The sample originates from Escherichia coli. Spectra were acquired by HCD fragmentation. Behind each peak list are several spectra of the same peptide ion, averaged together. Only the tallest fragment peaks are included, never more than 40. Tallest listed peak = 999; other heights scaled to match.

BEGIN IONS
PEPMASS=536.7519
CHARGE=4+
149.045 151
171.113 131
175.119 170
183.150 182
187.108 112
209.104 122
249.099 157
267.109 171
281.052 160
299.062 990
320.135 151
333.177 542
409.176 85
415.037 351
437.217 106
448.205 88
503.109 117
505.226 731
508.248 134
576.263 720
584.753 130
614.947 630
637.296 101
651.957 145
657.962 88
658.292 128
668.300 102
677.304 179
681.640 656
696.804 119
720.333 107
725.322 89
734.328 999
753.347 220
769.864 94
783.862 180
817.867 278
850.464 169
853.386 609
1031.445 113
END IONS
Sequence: VAEHAEICGRCVSNVAGDGEK, 90%
Elemental formula: C86H142N28O32S2 | Theoretical neutral mass: 2142.9786 Da | Share of listed intensity explained: 30% | Protein match: Isoleucine--tRNA ligase (ileS, P00956) | Protein positions: 914-934 | Species: Escherichia coli
Assignments: b2 = 171.11, y3 = 333.18, b4 = 437.22, y4 = 448.21, y5 = 505.23, b5 = 508.25, y6 = 576.26, b6 = 637.30, b8 = 853.39